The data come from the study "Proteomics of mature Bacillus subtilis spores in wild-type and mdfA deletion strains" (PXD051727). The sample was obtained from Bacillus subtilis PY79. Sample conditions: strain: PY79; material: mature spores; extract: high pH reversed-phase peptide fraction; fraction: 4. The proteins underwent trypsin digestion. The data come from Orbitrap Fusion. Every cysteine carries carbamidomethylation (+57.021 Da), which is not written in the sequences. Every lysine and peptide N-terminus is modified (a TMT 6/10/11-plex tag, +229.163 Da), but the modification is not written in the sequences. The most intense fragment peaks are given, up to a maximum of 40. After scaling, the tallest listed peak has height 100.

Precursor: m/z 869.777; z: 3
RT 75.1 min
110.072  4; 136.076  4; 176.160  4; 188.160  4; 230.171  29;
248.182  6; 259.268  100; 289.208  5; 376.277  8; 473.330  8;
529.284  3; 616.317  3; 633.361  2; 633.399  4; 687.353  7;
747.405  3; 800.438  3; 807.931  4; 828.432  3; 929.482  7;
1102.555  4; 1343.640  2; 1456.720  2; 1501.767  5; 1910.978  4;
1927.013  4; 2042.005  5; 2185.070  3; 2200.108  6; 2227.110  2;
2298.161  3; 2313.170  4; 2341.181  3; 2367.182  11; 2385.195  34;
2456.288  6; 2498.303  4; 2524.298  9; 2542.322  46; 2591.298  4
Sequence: unidentified
Observed mass: 2606.309 Da